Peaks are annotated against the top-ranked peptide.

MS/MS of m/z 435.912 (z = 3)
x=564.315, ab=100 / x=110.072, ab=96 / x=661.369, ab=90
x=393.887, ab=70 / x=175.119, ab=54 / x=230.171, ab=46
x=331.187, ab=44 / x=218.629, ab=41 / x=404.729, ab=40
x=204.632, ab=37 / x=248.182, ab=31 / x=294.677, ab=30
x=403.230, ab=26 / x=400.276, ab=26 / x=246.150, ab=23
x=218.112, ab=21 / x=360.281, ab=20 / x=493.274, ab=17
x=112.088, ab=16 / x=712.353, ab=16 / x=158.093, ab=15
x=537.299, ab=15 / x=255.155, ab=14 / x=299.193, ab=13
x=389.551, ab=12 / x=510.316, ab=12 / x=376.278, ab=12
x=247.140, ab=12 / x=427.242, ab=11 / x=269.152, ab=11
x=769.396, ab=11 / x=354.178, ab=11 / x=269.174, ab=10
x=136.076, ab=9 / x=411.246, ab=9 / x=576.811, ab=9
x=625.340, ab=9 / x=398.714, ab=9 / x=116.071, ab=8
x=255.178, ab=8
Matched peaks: 110.07 imm. H; 112.09 imm. R-NH3; 158.09 y1-NH3; 175.12 y1; 230.17 whole tag; 269.17 b3^2+; 398.71 b6^2+; 400.28 b2; 411.25 y3; 510.32 y4; 625.34 y5; 769.40 y7
Rank 1: [+229.1629]-LGHGSDVHVR
Probability: 99%
Modified residues: a TMT 6/10/11-plex tag on the N-terminus
Chemical formula: C53[13C]4H93N18[15N]O16
Calculated mass: 1304.7152 Da
Intensity explained: 29%
Cleavages seen: 6 of 9
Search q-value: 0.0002
From protein: E3 ubiquitin-protein ligase HERC2 (Herc2, A0A0G2JUC9)
Protein's organism: Rattus norvegicus
Observed mass: 1304.714 Da

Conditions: Biological source: Rattus norvegicus. Sample conditions: material: adenohypophysis; multiplexed conditions: negative control and GnRH (gonadorelin) treated. Cleavage enzyme: trypsin. Mass spectrometer Q Exactive HF, fragmentation HCD.